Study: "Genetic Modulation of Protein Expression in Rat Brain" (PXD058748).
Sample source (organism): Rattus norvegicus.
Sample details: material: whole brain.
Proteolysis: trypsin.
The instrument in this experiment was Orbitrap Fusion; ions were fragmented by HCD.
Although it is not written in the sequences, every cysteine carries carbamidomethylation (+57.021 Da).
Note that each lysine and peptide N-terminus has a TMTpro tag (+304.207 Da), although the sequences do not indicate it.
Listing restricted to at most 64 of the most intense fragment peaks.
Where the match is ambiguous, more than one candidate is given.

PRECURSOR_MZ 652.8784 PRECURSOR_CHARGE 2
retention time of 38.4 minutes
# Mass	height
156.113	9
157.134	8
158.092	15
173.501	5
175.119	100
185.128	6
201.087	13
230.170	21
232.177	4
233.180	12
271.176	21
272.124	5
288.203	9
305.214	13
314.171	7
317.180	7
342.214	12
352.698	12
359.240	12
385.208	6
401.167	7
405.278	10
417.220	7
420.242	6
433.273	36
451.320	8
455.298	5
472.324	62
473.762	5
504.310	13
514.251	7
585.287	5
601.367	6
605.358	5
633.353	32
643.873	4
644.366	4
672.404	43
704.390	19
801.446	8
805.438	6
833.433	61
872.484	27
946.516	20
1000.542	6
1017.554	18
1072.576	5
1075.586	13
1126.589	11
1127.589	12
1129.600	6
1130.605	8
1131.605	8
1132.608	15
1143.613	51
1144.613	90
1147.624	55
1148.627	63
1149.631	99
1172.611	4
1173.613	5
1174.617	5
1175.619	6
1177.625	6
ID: QAEAELALR (0.99)
Bond coverage: 8 of 8 | Organism: Rattus norvegicus | Observed mass: 1303.742 Da | Residues the ladder does not order: none
Matched peaks: 175.119 is y1, 472.324 is y4, 833.433 is b5, 672.404 is y6, 433.273 is b1, 633.353 is b3, 872.484 is y8, 271.176 is y2-NH3, 946.516 is b6, 704.390 is b4, 1017.554 is b7, 158.092 is y1-NH3, 201.087 is internal AE, 305.214 is tag ion, 504.310 is b2, 342.214 is y3-NH3, 359.240 is y3, 405.278 is a1, 288.203 is y2, 157.134 is internal LA-CO, 801.446 is y7, 314.171 is internal AEL, 401.167 is internal AEAE, 185.128 is internal LA, 385.208 is internal AELA, 805.438 is a5, 601.367 is y5, 272.124 is internal AEA, 605.358 is a3, 455.298 is y4-NH3, 643.873 is parent-H2O(2+), 644.366 is parent-NH3(2+)